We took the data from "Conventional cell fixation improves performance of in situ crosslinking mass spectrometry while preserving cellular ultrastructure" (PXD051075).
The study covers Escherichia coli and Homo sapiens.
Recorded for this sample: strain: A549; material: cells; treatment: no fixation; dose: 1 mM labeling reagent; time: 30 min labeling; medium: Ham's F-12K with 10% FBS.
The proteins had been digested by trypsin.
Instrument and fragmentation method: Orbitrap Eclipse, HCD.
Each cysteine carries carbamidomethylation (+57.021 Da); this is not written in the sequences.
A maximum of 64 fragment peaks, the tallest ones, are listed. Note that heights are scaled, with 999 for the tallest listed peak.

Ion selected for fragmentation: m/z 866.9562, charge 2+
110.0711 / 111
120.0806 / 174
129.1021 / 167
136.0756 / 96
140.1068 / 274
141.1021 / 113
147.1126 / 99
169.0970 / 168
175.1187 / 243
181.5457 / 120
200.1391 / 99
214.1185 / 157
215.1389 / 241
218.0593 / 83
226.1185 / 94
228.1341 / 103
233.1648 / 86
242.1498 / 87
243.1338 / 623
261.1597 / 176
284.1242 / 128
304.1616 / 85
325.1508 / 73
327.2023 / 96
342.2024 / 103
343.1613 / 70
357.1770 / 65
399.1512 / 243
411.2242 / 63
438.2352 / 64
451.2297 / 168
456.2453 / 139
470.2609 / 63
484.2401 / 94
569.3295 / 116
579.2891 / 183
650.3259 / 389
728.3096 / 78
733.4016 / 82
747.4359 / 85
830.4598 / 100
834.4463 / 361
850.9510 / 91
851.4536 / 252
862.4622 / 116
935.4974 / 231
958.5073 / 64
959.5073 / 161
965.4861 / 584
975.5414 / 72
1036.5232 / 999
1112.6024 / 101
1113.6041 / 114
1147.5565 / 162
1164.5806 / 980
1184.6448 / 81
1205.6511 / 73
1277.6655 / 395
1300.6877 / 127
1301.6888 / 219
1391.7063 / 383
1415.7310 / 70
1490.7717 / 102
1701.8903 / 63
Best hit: LEVNLQAMK[Propionyl]AQFER
Assignment confidence: 0.90
Chemical formula: C76H125N21O23S | Precursor mass error: +0.0 ppm | Intensity explained: 62% | Bond coverage: 12 of 13 | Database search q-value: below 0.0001 | Source protein: Myosin-9 (MYH9, P35579) | Location: 1558-1571 | Taxon: Homo sapiens | Measured neutral mass: 1731.898 Da
Fragment ions:
110.0711 / 111 ?
120.0806 / 174 F immonium
129.1021 / 167 ?
136.0756 / 96 ?
140.1068 / 274 ?
141.1021 / 113 ?
147.1126 / 99 ?
169.0970 / 168 ?
175.1187 / 243 y1
181.5457 / 120 ?
200.1391 / 99 int. NL-28
214.1185 / 157 int. VN
215.1389 / 241 a2
218.0593 / 83 ?
226.1185 / 94 ?
228.1341 / 103 int. NL
233.1648 / 86 ?
242.1498 / 87 int. LQ
243.1338 / 623 b2
261.1597 / 176 ?
284.1242 / 128 ?
304.1616 / 85 y2
325.1508 / 73 int. EVN-18
327.2023 / 96 int. VNL
342.2024 / 103 b3
343.1613 / 70 int. EVN
357.1770 / 65 ?
399.1512 / 243 ?
411.2242 / 63 ?
438.2352 / 64 b4-18
451.2297 / 168 y3
456.2453 / 139 b4
470.2609 / 63 ?
484.2401 / 94 ?
569.3295 / 116 b5
579.2891 / 183 y4
650.3259 / 389 y5
728.3096 / 78 ?
733.4016 / 82 ?
747.4359 / 85 ?
830.4598 / 100 ?
834.4463 / 361 y6
850.9510 / 91 ?
851.4536 / 252 ?
862.4622 / 116 ?
935.4974 / 231 ?
958.5073 / 64 ?
959.5073 / 161 ?
965.4861 / 584 y7
975.5414 / 72 ?
1036.5232 / 999 y8
1112.6024 / 101 ?
1113.6041 / 114 ?
1147.5565 / 162 y9-17
1164.5806 / 980 y9
1184.6448 / 81 ?
1205.6511 / 73 ?
1277.6655 / 395 y10
1300.6877 / 127 ?
1301.6888 / 219 ?
1391.7063 / 383 y11
1415.7310 / 70 ?
1490.7717 / 102 y12
1701.8903 / 63 ?